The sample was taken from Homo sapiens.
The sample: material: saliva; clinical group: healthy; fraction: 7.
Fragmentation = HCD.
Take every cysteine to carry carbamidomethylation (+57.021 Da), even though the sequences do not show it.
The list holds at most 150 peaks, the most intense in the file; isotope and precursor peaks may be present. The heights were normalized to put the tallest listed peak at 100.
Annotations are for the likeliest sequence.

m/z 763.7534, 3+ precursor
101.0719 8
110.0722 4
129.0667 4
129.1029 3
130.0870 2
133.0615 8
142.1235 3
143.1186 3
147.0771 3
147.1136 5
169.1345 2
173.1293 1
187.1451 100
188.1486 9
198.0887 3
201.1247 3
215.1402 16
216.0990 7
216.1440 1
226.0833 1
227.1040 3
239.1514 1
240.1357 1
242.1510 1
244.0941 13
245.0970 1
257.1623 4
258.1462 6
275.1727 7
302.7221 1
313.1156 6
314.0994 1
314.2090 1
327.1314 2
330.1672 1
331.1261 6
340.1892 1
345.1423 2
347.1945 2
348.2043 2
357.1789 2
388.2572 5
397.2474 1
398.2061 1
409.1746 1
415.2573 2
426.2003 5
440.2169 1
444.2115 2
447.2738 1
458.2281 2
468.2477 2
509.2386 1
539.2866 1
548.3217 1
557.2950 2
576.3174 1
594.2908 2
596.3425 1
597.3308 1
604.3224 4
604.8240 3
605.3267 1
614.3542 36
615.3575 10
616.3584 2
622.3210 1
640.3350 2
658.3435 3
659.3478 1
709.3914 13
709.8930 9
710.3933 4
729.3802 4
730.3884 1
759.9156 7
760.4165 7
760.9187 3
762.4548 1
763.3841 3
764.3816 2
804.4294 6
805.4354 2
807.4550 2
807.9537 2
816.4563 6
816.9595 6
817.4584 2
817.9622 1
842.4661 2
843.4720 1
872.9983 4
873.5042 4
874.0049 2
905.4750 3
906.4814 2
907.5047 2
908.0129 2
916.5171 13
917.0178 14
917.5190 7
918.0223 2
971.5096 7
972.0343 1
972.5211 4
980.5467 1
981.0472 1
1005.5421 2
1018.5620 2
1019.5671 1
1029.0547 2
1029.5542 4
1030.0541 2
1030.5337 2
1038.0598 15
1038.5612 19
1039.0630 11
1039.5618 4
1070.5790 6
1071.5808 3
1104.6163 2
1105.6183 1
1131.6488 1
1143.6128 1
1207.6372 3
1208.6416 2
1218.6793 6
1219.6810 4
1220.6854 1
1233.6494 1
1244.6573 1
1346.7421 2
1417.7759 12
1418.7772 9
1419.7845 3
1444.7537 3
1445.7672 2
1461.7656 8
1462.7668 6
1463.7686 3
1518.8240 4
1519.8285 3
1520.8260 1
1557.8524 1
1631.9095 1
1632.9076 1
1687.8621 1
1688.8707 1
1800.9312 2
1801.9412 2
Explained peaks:
  101.0719 immonium Q
  110.0722 immonium H
  129.1029 y1-H2O
  130.0870 y1-NH3
  147.1136 y1
  173.1293 int SL-CO
  187.1451 a2
  188.1486 a2 isotope
  198.0887 int QS-H2O
  201.1247 int SL
  215.1402 b2
  216.0990 int QS
  216.1440 b2 isotope
  227.1040 int PE
  242.1510 int IQ
  244.0941 int N(+0.98)Q
  245.0970 int N(+0.98)Q isotope
  257.1623 y2-H2O
  258.1462 y2-NH3
  275.1727 y2
  313.1156 int N(+0.98)QS-H2O
  314.2090 int SLL
  330.1672 b3
  331.1261 int N(+0.98)QS
  340.1892 int PEI
  348.2043 int PLH
  357.1789 int IN(+0.98)Q
  388.2572 y3
  415.2573 int SLLT
  440.2169 b4-H2O
  444.2115 int IN(+0.98)QS
  447.2738 int PLHV
  458.2281 b4
  468.2477 int PEIQ
  576.3174 int PLHVE
  596.3425 y5-H2O
  597.3308 y5-NH3
  604.3224 y10^2+
  604.8240 y10^2+ isotope
  605.3267 y10^2+ 2nd isotope
  614.3542 y5
  615.3575 y5 isotope
  616.3584 y5 2nd isotope
  640.3350 b6-H2O
  658.3435 b6
  659.3478 b6 isotope
  709.3914 y12^2+
  709.8930 y12^2+ isotope
  710.3933 y12^2+ 2nd isotope
  729.3802 y6
  730.3884 y6 isotope
  759.9156 y13^2+
  760.4165 y13^2+ isotope
  760.9187 y13^2+ 2nd isotope
  807.4550 y14-H2O^2+
  807.9537 y14-H2O^2+ isotope
  816.4563 y14^2+
  816.9595 y14^2+ isotope
  817.4584 y14^2+ 2nd isotope
  817.9622 y14^2+ 3rd isotope
  842.4661 y7
  843.4720 y7 isotope
  872.9983 y15^2+
  873.5042 y15^2+ isotope
  874.0049 y15^2+ 2nd isotope
  907.5047 y16-H2O^2+
  908.0129 y16-H2O^2+ isotope
  916.5171 y16^2+
  917.0178 y16^2+ isotope
  917.5190 y16^2+ 2nd isotope
  918.0223 y16^2+ 3rd isotope
  971.5096 y8
  972.0343 y17-NH3^2+
  972.5211 y8 isotope
  980.5467 y17^2+
  981.0472 y17^2+ isotope
  1029.0547 y18-H2O^2+
  1029.5542 y18-NH3^2+
  1030.0541 y18-NH3^2+ isotope
  1038.0598 y18^2+
  1038.5612 y18^2+ isotope
  1039.0630 y18^2+ 2nd isotope
  1039.5618 y18^2+ 3rd isotope
  1070.5790 y9
  1071.5808 y9 isotope
  1207.6372 y10
  1208.6416 y10 isotope
  1417.7759 y12
  1418.7772 y12 isotope
  1419.7845 y12 2nd isotope
  1518.8240 y13
  1519.8285 y13 isotope
  1520.8260 y13 2nd isotope
  1631.9095 y14
  1632.9076 y14 isotope
Candidate peptides:
* TIN(+0.98)QSLLTPLHVEIDPEIQK	high
PTMs: deamidation on N3; Chemical formula: C102H169N25O34; Mass error: +5.2 ppm; Share of listed intensity explained: 81%; Taxon: Homo sapiens; Precursor neutral mass: 2288.238 Da